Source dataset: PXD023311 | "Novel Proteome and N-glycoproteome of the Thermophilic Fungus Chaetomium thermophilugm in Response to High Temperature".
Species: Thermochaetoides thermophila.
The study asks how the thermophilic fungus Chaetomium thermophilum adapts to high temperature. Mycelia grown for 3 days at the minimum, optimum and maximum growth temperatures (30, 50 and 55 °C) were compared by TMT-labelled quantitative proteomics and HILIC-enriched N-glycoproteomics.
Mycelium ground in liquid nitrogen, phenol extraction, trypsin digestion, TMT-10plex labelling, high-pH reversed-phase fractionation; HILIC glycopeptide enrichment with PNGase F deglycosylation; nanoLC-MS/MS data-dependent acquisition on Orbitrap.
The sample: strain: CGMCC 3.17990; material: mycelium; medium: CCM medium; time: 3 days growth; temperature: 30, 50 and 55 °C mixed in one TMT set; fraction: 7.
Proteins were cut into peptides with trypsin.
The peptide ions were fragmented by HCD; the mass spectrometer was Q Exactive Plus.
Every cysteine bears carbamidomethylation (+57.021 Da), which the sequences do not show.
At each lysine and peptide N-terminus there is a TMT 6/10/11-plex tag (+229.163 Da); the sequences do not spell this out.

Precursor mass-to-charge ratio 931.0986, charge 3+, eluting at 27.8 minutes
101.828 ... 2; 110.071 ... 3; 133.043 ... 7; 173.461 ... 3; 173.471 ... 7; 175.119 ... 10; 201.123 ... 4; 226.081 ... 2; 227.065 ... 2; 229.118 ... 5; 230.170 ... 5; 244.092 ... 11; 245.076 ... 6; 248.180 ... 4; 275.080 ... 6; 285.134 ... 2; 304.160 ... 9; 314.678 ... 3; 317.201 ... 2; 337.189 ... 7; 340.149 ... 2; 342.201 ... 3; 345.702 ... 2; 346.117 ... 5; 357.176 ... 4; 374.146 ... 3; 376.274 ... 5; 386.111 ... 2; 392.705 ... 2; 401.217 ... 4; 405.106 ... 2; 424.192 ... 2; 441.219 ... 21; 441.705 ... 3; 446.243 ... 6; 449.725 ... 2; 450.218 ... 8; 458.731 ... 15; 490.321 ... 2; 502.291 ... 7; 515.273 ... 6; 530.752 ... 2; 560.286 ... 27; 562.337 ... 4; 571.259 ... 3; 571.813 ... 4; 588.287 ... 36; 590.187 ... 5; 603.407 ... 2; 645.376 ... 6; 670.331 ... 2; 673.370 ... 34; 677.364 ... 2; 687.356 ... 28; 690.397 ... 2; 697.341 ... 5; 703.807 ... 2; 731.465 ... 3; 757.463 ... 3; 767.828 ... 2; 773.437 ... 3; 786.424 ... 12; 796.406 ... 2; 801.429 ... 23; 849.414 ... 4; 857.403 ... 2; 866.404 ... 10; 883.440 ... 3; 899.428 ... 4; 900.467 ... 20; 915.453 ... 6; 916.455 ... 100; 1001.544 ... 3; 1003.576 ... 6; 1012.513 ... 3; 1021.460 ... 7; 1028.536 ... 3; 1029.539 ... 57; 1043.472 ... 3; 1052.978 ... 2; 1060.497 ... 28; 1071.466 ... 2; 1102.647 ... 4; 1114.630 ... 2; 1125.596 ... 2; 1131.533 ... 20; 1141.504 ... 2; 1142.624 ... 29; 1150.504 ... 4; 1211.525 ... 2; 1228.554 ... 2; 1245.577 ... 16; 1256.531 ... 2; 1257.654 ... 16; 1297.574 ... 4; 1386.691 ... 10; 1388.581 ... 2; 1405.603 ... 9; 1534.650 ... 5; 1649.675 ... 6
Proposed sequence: SENLQDLIDECNACNVVFHER
Certainty: 0.99
Monoisotopic mass: 2790.2904 Da | Cleavages seen: 20 of 20
Peak identities:
110.071	imm(H)
133.043	imm(C(cam))
175.119	y1
201.123	int DL-28
226.081	int EN-18
227.065	int DE-18
229.118	int DL
230.170	cleaved tag
244.092	int EN
245.076	int DE
275.080	int CN
285.134	int FH
304.160	y2
317.201	b1
342.201	int DLI
346.117	int CNA
357.176	int ENL
374.146	int CNV
405.106	int DEC
424.192	y3-17
441.219	y3
446.243	b2
530.752	y8^2
560.286	b3
571.259	y4-17
588.287	y4
645.376	a4
670.331	y5-17
673.370	b4
687.356	y5
767.828	y12^2
773.437	a5
786.424	y6
801.429	b5
883.440	y7-17
899.428	b6-17
900.467	y7
916.455	b6
1001.544	a7
1012.513	b7-17
1029.539	b7
1043.472	y8-17
1060.497	y8
1114.630	a8
1125.596	b8-17
1131.533	y9
1142.624	b8
1228.554	y10-17
1245.577	y10
1257.654	b9
1386.691	b10
1388.581	y11-17
1405.603	y11
1534.650	y12
1649.675	y13